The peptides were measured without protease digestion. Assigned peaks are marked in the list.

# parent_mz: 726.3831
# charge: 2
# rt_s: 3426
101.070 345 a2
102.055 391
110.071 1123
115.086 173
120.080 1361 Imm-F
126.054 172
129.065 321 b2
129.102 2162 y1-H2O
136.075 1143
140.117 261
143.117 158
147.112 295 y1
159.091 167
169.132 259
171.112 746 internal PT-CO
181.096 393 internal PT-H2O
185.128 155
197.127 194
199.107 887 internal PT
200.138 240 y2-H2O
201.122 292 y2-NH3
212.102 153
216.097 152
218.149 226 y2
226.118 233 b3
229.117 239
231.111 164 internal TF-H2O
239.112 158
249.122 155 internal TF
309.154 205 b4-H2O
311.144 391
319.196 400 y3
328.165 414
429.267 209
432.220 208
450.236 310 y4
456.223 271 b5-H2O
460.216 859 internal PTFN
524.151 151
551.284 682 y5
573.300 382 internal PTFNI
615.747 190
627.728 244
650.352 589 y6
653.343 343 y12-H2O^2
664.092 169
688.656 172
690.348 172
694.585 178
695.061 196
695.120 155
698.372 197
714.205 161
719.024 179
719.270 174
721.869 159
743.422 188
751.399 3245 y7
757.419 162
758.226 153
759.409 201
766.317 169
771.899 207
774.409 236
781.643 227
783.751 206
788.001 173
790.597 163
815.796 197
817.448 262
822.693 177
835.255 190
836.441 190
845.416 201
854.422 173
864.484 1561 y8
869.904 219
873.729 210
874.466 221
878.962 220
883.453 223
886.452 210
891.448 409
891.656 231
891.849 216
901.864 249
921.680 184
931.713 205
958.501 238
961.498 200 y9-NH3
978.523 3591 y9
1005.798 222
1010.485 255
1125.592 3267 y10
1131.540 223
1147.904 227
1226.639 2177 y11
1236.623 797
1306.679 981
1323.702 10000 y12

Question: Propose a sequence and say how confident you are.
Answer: GAPTFNITVTMTAK (99%)